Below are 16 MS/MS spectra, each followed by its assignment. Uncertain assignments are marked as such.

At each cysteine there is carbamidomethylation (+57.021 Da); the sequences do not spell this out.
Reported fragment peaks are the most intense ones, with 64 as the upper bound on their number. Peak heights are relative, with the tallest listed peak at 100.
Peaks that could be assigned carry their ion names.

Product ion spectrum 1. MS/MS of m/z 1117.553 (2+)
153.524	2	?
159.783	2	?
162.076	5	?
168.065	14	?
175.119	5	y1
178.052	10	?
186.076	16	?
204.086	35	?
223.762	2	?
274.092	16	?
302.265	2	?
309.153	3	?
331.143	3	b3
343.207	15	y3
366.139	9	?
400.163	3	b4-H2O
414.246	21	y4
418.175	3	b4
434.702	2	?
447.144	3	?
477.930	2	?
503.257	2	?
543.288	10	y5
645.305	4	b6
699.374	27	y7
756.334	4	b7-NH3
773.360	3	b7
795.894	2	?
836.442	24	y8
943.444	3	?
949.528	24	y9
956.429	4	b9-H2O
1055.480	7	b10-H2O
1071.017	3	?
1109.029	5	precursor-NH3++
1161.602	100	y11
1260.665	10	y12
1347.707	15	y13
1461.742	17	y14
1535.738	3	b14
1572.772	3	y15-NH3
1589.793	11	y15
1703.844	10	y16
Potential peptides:
  LGCSLNQNSVPDIHGVEAPAR [99%]

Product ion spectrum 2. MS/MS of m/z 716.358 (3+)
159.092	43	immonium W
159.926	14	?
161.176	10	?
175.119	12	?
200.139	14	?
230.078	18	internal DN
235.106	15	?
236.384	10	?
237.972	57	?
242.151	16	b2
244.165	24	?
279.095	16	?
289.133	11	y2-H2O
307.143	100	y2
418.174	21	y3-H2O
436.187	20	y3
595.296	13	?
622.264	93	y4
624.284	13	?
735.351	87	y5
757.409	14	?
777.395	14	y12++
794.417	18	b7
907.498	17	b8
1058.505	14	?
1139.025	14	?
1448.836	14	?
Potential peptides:
  IQNTHLSIYDNLLWECK [99%]

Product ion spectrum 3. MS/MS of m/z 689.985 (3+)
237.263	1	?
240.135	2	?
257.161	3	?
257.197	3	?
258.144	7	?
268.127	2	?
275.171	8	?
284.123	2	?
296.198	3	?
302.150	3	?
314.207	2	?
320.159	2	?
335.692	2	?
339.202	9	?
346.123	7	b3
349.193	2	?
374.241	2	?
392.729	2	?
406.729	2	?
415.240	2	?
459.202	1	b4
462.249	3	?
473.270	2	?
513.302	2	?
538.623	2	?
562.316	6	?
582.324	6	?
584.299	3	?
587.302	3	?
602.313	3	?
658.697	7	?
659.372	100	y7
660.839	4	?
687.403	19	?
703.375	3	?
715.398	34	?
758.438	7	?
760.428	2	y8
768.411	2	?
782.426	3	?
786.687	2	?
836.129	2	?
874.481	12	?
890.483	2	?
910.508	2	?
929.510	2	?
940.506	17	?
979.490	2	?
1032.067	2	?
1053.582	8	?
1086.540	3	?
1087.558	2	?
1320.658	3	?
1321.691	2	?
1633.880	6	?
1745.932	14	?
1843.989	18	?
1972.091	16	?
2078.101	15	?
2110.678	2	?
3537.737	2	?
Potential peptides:
  CQGLMSEECGRTTALAAGR [60%]

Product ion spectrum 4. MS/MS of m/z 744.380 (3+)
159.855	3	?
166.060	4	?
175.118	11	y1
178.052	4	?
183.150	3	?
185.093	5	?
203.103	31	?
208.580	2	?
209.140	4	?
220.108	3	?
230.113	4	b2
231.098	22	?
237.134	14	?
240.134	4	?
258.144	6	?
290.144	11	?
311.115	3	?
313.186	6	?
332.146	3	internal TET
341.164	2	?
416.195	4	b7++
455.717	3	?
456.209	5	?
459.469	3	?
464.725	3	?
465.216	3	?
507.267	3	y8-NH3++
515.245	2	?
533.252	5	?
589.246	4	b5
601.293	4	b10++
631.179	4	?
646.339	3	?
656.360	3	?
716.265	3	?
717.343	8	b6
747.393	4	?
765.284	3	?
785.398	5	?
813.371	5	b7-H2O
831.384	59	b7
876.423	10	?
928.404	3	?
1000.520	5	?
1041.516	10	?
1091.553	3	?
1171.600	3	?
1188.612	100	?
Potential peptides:
  QTETEKNQLEQELELSRR [90%]

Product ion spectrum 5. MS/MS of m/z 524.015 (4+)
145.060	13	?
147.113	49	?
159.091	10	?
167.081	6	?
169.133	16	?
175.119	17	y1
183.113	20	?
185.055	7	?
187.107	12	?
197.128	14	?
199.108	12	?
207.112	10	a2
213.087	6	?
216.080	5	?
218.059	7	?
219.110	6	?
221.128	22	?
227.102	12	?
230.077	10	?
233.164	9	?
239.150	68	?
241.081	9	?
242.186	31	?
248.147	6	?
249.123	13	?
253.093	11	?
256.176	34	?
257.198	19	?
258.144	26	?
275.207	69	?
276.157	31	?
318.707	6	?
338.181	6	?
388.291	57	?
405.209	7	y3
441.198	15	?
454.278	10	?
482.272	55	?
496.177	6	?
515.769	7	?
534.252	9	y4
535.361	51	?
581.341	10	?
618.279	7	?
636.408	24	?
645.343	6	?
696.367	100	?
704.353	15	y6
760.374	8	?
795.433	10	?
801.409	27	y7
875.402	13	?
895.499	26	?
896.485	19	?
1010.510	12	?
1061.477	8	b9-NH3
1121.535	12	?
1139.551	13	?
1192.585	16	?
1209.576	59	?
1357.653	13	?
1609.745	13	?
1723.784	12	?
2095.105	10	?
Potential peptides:
  AYKSELEEQLTPVAEETR [90%]

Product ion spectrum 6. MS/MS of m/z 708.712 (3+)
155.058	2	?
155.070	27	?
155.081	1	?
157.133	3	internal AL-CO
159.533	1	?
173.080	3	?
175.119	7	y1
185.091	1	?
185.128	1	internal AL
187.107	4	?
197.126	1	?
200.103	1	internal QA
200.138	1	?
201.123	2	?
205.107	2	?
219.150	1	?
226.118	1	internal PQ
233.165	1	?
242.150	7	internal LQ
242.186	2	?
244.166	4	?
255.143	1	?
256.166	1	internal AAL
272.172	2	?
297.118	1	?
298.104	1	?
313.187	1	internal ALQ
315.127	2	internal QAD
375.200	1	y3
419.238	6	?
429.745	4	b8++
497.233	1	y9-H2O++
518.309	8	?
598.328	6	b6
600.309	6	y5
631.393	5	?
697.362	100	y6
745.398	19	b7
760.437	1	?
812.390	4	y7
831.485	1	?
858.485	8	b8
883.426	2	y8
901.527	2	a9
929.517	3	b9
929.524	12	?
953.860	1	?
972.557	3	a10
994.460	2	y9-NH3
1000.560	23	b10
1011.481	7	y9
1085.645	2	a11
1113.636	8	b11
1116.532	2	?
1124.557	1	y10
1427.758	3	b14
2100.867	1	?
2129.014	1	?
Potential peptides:
  RAALEGFLAALQADPPQAER [99%]

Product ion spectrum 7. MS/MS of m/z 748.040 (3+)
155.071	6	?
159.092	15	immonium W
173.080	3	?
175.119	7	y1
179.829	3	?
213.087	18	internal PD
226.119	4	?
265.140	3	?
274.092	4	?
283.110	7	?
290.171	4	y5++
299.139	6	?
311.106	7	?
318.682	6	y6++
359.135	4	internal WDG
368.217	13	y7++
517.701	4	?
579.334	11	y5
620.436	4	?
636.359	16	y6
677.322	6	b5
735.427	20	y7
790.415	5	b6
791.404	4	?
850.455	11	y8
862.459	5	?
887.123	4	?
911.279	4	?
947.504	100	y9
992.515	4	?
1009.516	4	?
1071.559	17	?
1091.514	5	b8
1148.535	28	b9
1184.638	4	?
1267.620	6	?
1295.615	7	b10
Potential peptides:
  YDRLEIWDGFPDVGPHIGR [99%]

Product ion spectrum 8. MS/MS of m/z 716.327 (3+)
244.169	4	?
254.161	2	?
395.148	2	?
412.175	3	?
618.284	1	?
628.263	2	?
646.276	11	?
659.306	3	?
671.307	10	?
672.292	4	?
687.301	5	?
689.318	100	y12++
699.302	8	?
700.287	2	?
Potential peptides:
  ASEIHMTGPM[Oxidation]CLIENTNGR [40%]
  ASEIHM[Oxidation]TGPMCLIENTNGR [20%]
The fragments leave the site open.

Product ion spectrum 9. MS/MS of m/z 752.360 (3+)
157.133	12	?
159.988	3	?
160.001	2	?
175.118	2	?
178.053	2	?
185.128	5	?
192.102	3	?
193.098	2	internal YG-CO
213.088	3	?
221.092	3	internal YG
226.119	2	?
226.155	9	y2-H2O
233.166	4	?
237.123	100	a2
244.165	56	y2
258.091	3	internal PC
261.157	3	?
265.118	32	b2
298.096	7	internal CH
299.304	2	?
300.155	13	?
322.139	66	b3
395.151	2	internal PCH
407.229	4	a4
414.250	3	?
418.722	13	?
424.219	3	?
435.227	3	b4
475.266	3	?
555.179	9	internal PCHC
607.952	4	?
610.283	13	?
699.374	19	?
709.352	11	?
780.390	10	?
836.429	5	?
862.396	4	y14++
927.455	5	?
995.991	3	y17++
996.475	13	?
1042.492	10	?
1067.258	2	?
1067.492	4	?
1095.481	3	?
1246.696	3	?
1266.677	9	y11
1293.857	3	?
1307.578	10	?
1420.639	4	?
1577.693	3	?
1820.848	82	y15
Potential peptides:
  TYGLPCHCPFKEGTYSLPK [90%]

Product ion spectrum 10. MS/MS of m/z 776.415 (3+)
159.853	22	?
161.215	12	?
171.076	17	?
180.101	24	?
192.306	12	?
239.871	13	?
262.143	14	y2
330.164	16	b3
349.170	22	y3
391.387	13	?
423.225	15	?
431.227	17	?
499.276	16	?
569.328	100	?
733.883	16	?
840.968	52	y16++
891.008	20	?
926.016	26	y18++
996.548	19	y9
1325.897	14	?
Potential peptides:
  TDLM[Oxidation]AVTLAQSLAHNIGIISDK [90%]

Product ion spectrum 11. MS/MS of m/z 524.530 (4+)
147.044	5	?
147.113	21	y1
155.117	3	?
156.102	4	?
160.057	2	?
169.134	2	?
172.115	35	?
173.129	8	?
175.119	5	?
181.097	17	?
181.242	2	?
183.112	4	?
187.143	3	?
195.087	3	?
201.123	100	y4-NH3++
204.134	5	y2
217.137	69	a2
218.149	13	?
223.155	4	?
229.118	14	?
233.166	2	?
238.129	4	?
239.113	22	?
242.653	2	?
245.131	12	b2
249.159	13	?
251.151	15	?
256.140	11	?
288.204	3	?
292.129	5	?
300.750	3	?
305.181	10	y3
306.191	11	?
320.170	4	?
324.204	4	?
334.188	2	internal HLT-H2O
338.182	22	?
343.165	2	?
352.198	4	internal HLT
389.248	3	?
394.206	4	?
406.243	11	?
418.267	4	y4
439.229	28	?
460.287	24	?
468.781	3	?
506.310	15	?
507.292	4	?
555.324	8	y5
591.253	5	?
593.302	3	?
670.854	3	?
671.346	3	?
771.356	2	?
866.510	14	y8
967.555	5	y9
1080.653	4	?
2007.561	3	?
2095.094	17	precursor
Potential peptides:
  MLYQNDLHLTPTLHLTGK [99%]

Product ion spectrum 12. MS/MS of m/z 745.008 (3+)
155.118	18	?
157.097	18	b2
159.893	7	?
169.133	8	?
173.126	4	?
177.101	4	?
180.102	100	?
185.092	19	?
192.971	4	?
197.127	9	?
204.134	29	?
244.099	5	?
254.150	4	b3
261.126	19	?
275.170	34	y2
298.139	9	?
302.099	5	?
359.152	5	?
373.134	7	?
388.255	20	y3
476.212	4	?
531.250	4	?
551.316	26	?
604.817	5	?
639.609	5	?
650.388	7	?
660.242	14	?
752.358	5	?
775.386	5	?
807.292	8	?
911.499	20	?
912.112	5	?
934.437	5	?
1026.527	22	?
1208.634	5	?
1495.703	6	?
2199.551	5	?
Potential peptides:
  VGPDIQCWPESWGMDSLQK [60%]

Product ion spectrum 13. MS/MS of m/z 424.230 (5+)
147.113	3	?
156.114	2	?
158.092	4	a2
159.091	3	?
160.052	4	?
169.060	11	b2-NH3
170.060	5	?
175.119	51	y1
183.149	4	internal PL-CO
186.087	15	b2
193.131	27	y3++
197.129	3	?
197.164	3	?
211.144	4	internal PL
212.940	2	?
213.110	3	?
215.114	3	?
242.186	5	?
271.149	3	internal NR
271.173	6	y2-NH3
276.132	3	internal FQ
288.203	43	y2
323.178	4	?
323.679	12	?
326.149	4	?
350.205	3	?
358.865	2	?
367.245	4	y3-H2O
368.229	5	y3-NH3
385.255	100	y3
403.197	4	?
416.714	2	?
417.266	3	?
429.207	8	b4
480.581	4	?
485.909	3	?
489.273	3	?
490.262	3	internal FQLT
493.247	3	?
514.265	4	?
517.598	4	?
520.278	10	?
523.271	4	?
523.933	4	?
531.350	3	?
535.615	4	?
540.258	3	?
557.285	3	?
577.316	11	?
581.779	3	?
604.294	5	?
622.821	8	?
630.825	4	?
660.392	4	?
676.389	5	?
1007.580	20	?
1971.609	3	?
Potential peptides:
  GQKDNRPGDKFQLTFPLR [90%]

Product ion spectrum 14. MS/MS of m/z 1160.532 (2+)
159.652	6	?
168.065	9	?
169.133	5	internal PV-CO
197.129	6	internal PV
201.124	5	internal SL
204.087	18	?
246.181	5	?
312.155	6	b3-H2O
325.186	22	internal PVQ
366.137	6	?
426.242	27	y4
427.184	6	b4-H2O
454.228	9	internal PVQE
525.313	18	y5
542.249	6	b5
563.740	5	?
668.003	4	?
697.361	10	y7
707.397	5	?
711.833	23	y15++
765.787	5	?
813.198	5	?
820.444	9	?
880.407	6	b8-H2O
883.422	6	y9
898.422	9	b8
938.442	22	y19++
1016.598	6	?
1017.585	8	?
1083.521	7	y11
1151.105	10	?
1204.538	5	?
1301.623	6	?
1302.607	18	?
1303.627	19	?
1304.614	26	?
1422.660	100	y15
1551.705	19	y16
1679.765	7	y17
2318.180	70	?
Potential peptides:
  ESLDPVQEPGGQAEADGDVPGPR [90%]

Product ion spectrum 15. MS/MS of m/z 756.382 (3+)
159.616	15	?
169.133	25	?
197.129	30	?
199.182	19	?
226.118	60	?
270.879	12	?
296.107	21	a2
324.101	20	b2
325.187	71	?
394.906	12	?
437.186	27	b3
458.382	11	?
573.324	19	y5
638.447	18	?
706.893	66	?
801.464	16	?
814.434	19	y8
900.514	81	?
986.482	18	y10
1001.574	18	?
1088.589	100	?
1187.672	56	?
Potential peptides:
  CYLITVTPVYADGPGSPESIK [90%]

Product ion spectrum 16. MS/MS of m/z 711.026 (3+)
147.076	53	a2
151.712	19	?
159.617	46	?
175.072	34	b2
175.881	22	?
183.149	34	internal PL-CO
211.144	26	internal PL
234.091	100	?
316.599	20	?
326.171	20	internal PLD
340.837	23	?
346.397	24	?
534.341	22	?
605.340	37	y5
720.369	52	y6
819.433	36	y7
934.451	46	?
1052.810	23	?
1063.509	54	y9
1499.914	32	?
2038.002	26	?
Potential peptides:
  SSPLDNKLNVEDVDSTKNR [90%]

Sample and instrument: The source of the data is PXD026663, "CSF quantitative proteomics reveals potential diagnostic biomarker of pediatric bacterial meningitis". Species of origin: Homo sapiens. Proteolysis: trypsin. Spectra from Q Exactive. Fragments with a clear isotope pattern were recalculated as singly charged ions.